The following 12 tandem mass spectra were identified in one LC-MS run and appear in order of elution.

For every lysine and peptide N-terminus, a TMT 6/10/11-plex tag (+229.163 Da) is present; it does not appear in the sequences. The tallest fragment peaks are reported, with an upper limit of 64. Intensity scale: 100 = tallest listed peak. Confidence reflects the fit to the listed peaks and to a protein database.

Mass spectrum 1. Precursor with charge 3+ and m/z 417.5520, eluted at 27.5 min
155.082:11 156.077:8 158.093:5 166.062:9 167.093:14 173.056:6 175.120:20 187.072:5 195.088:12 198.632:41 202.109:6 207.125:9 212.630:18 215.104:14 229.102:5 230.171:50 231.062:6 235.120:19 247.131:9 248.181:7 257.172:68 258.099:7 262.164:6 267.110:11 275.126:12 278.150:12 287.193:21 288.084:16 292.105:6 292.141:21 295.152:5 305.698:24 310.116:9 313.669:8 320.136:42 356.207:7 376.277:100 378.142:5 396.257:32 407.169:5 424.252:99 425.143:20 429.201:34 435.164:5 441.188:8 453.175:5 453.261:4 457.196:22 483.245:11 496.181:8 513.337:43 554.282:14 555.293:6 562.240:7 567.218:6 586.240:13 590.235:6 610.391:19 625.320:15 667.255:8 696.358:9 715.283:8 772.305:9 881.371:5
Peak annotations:
175.120	y1 +R
483.245	y4 +GNH
554.282	y5 +A
625.320	y6 +A
696.358	y7 +A
287.193	b1 +G
424.252	b2 +H
212.630	b2++
555.293	b3 +M
278.150	b3++
313.669	b4++ +A
158.093	y1-NH3
295.152	y2-NH3
396.257	a2
230.171	tag ion
Putative peptide: GHMAAAGNHR 99%
PTMs: only the fixed ones | Chemical formula: C48[13C]4H84N19[15N]O14S | Error: +3.2 ppm | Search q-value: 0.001 | Source protein: Endonuclease (EndoG, Q7JXB9)

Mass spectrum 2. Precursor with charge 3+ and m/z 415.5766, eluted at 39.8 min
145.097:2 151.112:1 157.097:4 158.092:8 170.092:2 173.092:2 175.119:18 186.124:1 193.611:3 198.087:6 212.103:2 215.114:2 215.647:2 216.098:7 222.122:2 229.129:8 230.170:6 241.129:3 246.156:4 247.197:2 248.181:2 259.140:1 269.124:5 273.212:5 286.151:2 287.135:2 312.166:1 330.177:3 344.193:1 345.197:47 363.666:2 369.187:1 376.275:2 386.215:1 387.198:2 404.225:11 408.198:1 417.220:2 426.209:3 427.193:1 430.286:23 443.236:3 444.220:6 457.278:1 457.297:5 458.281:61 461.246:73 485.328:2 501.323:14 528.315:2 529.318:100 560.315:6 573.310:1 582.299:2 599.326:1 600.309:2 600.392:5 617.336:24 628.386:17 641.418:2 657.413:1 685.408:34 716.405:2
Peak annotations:
175.119	y1 +R
246.156	y2 +A
404.225	y4 +GT
461.246	y5 +G
560.315	y6 +V
617.336	y7 +G
716.405	y8 +V
345.197	b1 +D
458.281	b2 +I
529.318	b3 +A
628.386	b4 +V
685.408	b5 +G
158.092	y1-NH3
229.129	y2-NH3
330.177	y3-NH3
386.215	y4-H2O
387.198	y4-NH3
193.611	y4-H2O++
443.236	y5-H2O
444.220	y5-NH3
222.122	y5-H2O++
599.326	y7-H2O
600.309	y7-NH3
430.286	a2
501.323	a3
600.392	a4
657.413	a5
145.097	int TA-CO
157.097	int VG
173.092	int TA
198.087	int GGT-H2O
216.098	int GGT
287.135	int GGTA
230.170	tag ion
Putative peptide: DIAVGVGGTAR 99%
PTMs: only the fixed ones | Chemical formula: C50[13C]4H94N15[15N]O17 | Error: -0.6 ppm | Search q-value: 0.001

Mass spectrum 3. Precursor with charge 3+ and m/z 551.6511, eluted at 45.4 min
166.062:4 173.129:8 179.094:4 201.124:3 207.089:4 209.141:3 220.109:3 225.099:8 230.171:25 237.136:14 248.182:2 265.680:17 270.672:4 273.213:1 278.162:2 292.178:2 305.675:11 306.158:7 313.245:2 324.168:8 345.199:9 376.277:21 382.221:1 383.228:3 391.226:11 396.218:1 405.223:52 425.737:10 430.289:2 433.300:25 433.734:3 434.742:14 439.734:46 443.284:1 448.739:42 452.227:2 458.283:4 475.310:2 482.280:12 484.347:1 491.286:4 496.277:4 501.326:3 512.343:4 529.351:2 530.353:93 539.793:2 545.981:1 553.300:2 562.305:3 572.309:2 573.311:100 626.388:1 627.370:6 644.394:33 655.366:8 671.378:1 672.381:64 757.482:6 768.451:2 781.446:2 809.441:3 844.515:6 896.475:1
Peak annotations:
376.277	y1 +K
433.300	y2 +G
530.353	y3 +P
265.680	y3++
644.394	y4 +N
757.482	y5 +I
844.515	y6 +S
491.286	y7++ +H
345.199	b1 +D
458.283	b2 +I
573.311	b3 +D
672.381	b4 +V
809.441	b5 +H
405.223	b5++
896.475	b6 +S
448.739	b6++
562.305	b8++ +IN
512.343	y3-H2O
626.388	y4-H2O
627.370	y4-NH3
482.280	y7-H2O++
396.218	b5-H2O++
439.734	b6-H2O++
496.277	b7-H2O++
553.300	b8-H2O++
430.289	a2
781.446	a5
545.981	prec-NH3+++
173.129	int SI-CO
201.124	int SI
207.089	int HS-H2O
209.141	int VH-CO
225.099	int HS
237.136	int VH
306.158	int VHS-H2O
324.168	int VHS
452.227	int HSIN
230.171	tag ion
Putative peptide: DIDVHSINPGK 99%
PTMs: only the fixed ones | Chemical formula: C67[13C]8H123N17[15N]2O22 | Error: +0.9 ppm | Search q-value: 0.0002

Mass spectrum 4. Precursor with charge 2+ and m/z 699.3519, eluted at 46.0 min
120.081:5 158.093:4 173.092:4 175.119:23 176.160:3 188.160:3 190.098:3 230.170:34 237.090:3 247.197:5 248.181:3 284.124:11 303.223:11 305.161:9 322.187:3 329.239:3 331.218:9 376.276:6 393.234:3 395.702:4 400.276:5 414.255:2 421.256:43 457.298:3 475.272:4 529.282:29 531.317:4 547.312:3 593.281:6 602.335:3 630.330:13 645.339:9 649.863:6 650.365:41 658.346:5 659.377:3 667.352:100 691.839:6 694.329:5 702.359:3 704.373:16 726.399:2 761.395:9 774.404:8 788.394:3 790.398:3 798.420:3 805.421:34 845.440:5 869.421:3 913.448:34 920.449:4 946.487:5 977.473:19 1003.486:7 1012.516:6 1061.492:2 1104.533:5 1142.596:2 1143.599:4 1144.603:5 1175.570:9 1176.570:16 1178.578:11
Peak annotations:
175.119	y1 +R
322.187	y2 +F
421.256	y3 +V
704.373	y6 +PAD
805.421	y7 +T
920.449	y8 +D
331.218	b1 +T
593.281	b3 +M[Oxidation]D
694.329	b4 +T
158.093	y1-NH3
305.161	y2-NH3
788.394	y7-NH3
1003.486	y9-CH4SO
414.255	b2-CH4SO
529.282	b3-CH4SO
630.330	b4-CH4SO
798.420	b6-CH4SO
913.448	b7-CH4SO
1012.516	b8-CH4SO
303.223	a1
667.352	prec-CH4SO++
284.124	int PAD
120.081	immonium F
230.170	tag ion
Putative peptide: TM[Oxidation]DTPADVFR 99%
PTMs: oxidation on M2 | Chemical formula: C57[13C]4H97N14[15N]O20S | Error: +2.4 ppm | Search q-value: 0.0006

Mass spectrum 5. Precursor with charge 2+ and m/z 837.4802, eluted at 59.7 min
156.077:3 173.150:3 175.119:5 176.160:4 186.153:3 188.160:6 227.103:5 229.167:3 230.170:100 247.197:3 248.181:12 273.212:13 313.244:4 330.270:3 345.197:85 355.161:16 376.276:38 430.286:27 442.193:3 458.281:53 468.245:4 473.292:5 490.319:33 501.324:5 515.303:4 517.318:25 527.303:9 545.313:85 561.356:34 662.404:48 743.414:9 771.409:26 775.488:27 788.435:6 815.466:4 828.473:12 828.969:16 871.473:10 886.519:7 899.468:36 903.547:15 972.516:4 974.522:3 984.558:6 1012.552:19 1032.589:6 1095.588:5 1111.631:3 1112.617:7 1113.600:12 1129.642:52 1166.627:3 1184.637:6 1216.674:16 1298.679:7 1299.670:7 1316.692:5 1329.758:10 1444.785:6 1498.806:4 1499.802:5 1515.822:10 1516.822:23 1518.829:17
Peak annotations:
376.276	y1 +K
490.319	y2 +N
561.356	y3 +A
662.404	y4 +T
775.488	y5 +L
903.547	y6 +Q
1032.589	y7 +E
1129.642	y8 +P
1216.674	y9 +S
1329.758	y10 +L
345.197	b1 +D
458.281	b2 +L
545.313	b3 +S
771.409	b5 +PE
899.468	b6 +Q
1012.552	b7 +L
1113.600	b8 +T
1184.637	b9 +A
1298.679	b10 +N
473.292	y2-NH3
886.519	y6-NH3
1111.631	y8-H2O
1112.617	y8-NH3
527.303	b3-H2O
1095.588	b8-H2O
1166.627	b9-H2O
430.286	a2
517.318	a3
743.414	a5
871.473	a6
984.558	a7
828.473	prec-H2O++
828.969	prec-NH3++
227.103	int PE
355.161	int PEQ
442.193	int SPEQ
468.245	int PEQL
230.170	tag ion
Putative peptide: DLSPEQLTANK 99%
PTMs: only the fixed ones | Chemical formula: C67[13C]8H126N16[15N]2O24 | Error: +3.4 ppm | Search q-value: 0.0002 | Source protein: Tetratricopeptide repeat protein 1 (Ttc1, Q9VEV3)

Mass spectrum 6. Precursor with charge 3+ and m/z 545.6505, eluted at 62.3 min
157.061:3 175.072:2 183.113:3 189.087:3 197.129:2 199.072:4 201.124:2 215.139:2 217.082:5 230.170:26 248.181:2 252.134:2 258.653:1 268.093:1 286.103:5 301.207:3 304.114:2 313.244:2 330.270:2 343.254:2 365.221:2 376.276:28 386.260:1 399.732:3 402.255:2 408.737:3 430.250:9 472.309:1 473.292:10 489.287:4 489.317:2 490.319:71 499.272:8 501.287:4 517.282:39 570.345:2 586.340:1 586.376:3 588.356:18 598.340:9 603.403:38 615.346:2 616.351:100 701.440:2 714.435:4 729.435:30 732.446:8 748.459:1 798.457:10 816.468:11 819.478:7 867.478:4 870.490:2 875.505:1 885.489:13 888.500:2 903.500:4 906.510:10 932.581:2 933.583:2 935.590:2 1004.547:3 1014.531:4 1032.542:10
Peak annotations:
376.276	y1 +K
490.319	y2 +N
603.403	y3 +L
732.446	y4 +E
819.478	y5 +S
906.510	y6 +S
301.207	b1 +A
430.250	b2 +E
517.282	b3 +S
616.351	b4 +V
729.435	b5 +I
816.468	b6 +S
903.500	b7 +S
1032.542	b8 +E
472.309	y2-H2O
473.292	y2-NH3
586.376	y3-NH3
714.435	y4-H2O
888.500	y6-H2O
499.272	b3-H2O
598.340	b4-H2O
798.457	b6-H2O
885.489	b7-H2O
1014.531	b8-H2O
402.255	a2
489.287	a3
588.356	a4
701.440	a5
875.505	a7
1004.547	a8
157.061	int SS-H2O
175.072	int SS
183.113	int IS-H2O
189.087	int ES-CO
199.072	int ES-H2O
201.124	int IS
217.082	int ES
286.103	int SSE-H2O
304.114	int SSE
230.170	tag ion
Putative peptide: AESVISSELNK 99%
PTMs: only the fixed ones | Chemical formula: C65[13C]8H125N15[15N]2O24 | Error: +0.3 ppm | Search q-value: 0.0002 | Source protein: Protein tudor (tud, P25823)

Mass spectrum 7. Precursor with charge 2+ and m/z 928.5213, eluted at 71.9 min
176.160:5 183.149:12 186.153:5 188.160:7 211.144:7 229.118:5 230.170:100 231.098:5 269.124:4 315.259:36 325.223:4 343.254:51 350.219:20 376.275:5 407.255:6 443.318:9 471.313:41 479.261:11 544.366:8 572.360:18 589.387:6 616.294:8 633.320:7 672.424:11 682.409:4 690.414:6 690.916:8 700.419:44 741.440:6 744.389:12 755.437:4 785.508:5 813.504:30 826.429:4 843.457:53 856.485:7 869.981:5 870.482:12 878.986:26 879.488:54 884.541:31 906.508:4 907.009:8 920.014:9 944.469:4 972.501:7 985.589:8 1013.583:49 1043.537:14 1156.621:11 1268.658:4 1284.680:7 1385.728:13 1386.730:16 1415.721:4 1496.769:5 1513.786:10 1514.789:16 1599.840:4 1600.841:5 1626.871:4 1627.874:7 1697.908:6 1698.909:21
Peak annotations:
633.320	y5
843.457	y7 +PI
972.501	y8 +E
1043.537	y9 +A
1156.621	y10 +L
1284.680	y11 +Q
1385.728	y12 +T
1513.786	y13 +Q
343.254	b1 +L
471.313	b2 +Q
572.360	b3 +T
700.419	b4 +Q
813.504	b5 +L
884.541	b6 +A
1013.583	b7 +E
690.414	b10++ +PIR
869.981	b13++ +ETE
229.118	y2-H2O
616.294	y5-NH3
826.429	y7-NH3
1496.769	y13-NH3
682.409	b4-H2O
315.259	a1
443.318	a2
544.366	a3
672.424	a4
785.508	a5
985.589	a7
920.014	prec-NH3++
183.149	int PI-CO
211.144	int PI
231.098	int ET
230.170	tag ion
690.916	b10++ isotope
1386.730	y12 isotope
1514.789	y13 isotope
Putative peptide: LQTQLAEPIRETEV 99%
PTMs: only the fixed ones | Chemical formula: C78[13C]4H139N20[15N]O27 | Error: +1.4 ppm | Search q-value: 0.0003 | Source protein: Calcium-transporting ATPase (PMCA, Q59DP8)

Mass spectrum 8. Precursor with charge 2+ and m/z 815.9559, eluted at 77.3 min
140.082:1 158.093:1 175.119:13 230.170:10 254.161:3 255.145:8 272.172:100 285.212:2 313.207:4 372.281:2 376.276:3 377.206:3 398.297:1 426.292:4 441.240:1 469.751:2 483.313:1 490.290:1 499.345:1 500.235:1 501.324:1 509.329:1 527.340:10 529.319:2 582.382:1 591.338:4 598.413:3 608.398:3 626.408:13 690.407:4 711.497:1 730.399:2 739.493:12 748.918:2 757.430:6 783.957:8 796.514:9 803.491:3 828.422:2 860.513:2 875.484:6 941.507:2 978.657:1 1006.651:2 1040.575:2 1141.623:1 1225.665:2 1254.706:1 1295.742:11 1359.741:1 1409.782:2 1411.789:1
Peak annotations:
175.119	y1 +R
272.172	y2 +P
828.422	y8
941.507	y9 +L
1040.575	y10 +V
1141.623	y11 +T
1254.706	y12 +L
377.206	b1 +M[Oxidation]
490.290	b2 +L
591.338	b3 +T
690.407	b4 +V
803.491	b5 +L
860.513	b6 +G
1359.741	b11
158.093	y1-NH3
254.161	y2-H2O
255.145	y2-NH3
426.292	b2-CH4SO
527.340	b3-CH4SO
626.408	b4-CH4SO
739.493	b5-CH4SO
796.514	b6-CH4SO
1006.651	b8-CH4SO
1295.742	b11-CH4SO
783.957	prec-CH4SO++
500.235	int PISSD
230.170	tag ion
Putative peptide: M[Oxidation]LTVLGPISSDPR 99%
PTMs: oxidation on M1 | Chemical formula: C68[13C]4H124N17[15N]O22S | Error: +0.6 ppm | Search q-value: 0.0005 | Source protein: Short stop, isoform H (shot, A1Z9J3)

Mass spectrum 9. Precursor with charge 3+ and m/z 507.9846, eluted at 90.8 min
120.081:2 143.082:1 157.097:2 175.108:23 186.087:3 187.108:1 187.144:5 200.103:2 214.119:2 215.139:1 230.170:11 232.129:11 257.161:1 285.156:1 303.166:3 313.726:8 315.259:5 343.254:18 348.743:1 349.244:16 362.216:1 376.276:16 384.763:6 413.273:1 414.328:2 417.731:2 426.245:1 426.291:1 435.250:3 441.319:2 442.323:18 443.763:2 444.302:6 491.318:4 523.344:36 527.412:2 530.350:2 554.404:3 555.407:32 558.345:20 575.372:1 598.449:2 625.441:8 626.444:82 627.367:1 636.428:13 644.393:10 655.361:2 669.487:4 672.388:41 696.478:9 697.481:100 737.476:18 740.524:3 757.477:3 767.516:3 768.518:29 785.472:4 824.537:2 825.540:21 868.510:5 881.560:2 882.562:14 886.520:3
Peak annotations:
376.276	y1 +K
523.344	y2 +F
636.428	y3 +I
737.476	y4 +T
343.254	b1 +L
444.302	b2 +T
558.345	b3 +N
672.388	b4 +N
785.472	b5 +I
886.520	b6 +T
426.291	b2-H2O
655.361	b4-NH3
868.510	b6-H2O
315.259	a1
530.350	a3
644.393	a4
757.477	a5
120.081	immonium F
230.170	tag ion
Putative peptide: LTNNITIFK 99%
PTMs: only the fixed ones | Chemical formula: C65[13C]8H122N14[15N]2O18 | Error: -0.8 ppm | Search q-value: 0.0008 | Source protein: Cullin-2 (Cul2, Q9V9R2)

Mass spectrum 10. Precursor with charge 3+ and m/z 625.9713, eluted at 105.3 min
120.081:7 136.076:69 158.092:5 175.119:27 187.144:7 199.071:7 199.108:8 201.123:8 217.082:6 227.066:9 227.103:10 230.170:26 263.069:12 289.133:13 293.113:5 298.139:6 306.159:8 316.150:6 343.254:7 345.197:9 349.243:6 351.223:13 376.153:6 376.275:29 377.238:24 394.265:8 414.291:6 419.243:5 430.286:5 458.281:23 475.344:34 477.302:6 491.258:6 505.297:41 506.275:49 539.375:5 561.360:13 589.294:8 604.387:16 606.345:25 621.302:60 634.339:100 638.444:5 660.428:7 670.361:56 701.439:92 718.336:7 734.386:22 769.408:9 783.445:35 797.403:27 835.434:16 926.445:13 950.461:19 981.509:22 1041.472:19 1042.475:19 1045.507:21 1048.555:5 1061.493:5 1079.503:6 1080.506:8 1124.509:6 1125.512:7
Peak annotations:
175.119	y1 +R
306.159	y2 +M
419.243	y3 +I
506.275	y4 +S
621.302	y5 +D
734.386	y6 +L
835.434	y7 +T
950.461	y8 +D
1079.503	y9 +E
377.238	b1 +F
505.297	b2 +Q
634.339	b3 +E
797.403	b4 +Y
926.445	b5 +E
1041.472	b6 +D
158.092	y1-NH3
289.133	y2-NH3
1061.493	y9-H2O
1124.509	b7-H2O
349.243	a1
477.302	a2
606.345	a3
769.408	a4
199.071	int DT-H2O
201.123	int SI
217.082	int DT
293.113	int EY
298.139	int LDS-H2O
316.150	int LDS
120.081	immonium F
136.076	immonium Y
230.170	tag ion
1042.475	b6 isotope
1080.506	y9 isotope
1125.512	b7-H2O isotope
Putative peptide: FQEYEDTLDSIMR 99%
PTMs: only the fixed ones | Chemical formula: C79[13C]4H127N18[15N]O28S | Error: -0.1 ppm | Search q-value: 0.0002 | Source protein: Muscle-specific protein 300 kDa (Msp300, M9MRD1)

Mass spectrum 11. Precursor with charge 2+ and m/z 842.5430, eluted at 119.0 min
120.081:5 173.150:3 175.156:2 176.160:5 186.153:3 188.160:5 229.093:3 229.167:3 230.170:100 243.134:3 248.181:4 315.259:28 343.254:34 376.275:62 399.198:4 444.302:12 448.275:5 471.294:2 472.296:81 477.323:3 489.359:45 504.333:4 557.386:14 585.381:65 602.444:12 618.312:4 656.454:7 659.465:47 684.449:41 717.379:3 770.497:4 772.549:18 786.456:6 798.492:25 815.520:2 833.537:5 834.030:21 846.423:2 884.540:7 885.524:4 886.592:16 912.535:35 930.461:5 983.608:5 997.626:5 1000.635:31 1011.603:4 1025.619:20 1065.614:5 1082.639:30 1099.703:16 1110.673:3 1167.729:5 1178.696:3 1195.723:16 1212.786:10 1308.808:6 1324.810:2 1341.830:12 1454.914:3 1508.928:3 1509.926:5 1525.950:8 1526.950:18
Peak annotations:
376.275	y1 +K
489.359	y2 +L
602.444	y3 +I
659.465	y4 +G
772.549	y5 +L
886.592	y6 +N
1000.635	y7 +N
1099.703	y8 +V
1212.786	y9 +L
1341.830	y10 +E
343.254	b1 +I
472.296	b2 +E
585.381	b3 +L
684.449	b4 +V
798.492	b5 +N
912.535	b6 +N
1025.619	b7 +L
1082.639	b8 +G
1195.723	b9 +I
1308.808	b10 +L
983.608	y7-NH3
1324.810	y10-NH3
1065.614	b8-NH3
1178.696	b9-NH3
315.259	a1
444.302	a2
557.386	a3
656.454	a4
770.497	a5
884.540	a6
997.626	a7
1167.729	a9
833.537	prec-H2O++
834.030	prec-NH3++
229.093	int NN
243.134	int EL
399.198	int NNLG
230.170	tag ion
Putative peptide: IELVNNLGILK 99%
PTMs: only the fixed ones | Chemical formula: C72[13C]8H140N16[15N]2O20 | Error: +0.8 ppm | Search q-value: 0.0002 | Source protein: Calsyntenin-1 (Cals, Q9V498)

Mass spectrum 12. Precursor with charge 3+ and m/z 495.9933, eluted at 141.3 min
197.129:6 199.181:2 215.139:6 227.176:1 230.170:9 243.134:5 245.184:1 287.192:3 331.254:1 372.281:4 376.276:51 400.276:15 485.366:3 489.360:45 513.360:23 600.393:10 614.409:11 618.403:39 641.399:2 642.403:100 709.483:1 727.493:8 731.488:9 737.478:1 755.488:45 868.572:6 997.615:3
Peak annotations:
376.276	y1 +K
489.360	y2 +L
245.184	y2++
618.403	y3 +E
731.488	y4 +L
600.393	y8++
287.192	b1 +G
400.276	b2 +L
513.360	b3 +L
642.403	b4 +E
755.488	b5 +L
868.572	b6 +L
997.615	b7 +E
737.478	b5-H2O
372.281	a2
485.366	a3
614.409	a4
727.493	a5
199.181	int LL-CO
215.139	int LE-CO
227.176	int LL
243.134	int LE
230.170	tag ion
Putative peptide: GLLELLELK 99%
PTMs: only the fixed ones | Chemical formula: C64[13C]8H126N12[15N]2O18 | Error: -0.2 ppm | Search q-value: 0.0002

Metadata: The origin of the sample is Drosophila melanogaster. Thoraces (50 per sample) homogenised in 8 M urea, LysC/trypsin digestion, TMT 10-plex labelling, pooled, basic pH reverse-phase fractionation, acidic pH C18 nanoLC-MS/MS on Orbitrap Fusion, data-dependent HCD. Experimental condition: run type: fraction series; strain: w1118; material: thorax (skeletal muscle), male; mixed conditions: age 1 week and 8 weeks; fraction: 14. Proteins were proteolysed with trypsin. The measurements used Orbitrap Fusion as the mass spectrometer and HCD for fragmentation.